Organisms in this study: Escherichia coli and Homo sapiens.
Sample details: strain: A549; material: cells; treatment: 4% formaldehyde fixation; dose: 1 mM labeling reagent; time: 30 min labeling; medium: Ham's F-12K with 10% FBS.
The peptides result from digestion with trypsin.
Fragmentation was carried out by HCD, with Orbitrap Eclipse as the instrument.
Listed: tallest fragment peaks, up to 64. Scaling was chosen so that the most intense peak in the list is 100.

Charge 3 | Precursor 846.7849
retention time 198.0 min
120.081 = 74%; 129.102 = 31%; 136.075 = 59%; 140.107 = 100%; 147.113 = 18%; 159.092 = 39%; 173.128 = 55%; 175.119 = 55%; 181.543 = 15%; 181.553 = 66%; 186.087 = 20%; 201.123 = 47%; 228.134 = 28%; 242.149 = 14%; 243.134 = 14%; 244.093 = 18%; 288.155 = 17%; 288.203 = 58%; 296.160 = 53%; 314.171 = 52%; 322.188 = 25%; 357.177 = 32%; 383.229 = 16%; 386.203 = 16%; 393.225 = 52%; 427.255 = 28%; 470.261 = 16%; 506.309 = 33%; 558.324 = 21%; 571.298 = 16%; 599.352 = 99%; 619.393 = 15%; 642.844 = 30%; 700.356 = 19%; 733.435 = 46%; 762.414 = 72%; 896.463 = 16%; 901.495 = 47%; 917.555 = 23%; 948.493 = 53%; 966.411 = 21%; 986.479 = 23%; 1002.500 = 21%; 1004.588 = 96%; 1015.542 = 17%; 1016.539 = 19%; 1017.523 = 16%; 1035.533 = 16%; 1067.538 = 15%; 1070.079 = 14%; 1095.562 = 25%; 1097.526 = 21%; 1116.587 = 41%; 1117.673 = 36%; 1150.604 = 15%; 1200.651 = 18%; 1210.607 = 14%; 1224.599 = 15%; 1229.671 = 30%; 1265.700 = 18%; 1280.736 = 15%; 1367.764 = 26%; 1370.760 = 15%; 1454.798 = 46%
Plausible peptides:
- GGLELGDAGAAGQLVLTNPWNIMIK, fairly confident
Mods: none
Calculated mass: 2537.3312 Da
Precursor error: +0.7 ppm
Share of listed intensity explained: 17%
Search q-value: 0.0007
From protein: Deoxynucleotidyltransferase terminal-interacting protein 1 (DNTTIP1, Q9H147)
Species: Homo sapiens
Neutral mass: 2537.333 Da
Residues the ladder does not order: G1-L3, G6-Q13, P19-I24
Peak identities: 129.102 -> y1-H2O, 147.113 -> y1, 159.092 -> W immonium, 228.134 -> b3, 357.177 -> b4, 470.261 -> b5, 901.495 -> y7, 1015.542 -> y8, 1016.539 -> y8 13C, 1097.526 -> b13, 1116.587 -> y9, 1210.607 -> b14, 1229.671 -> y10
Likely co-fragmented peptide: ASLDRPFTNLESAFYSIVGLSSLGAQVPDAKK/4 at m/z 846.20, with 558.324 -> y5, 1002.500 -> b9, 1200.651 -> y12, 1370.760 -> y14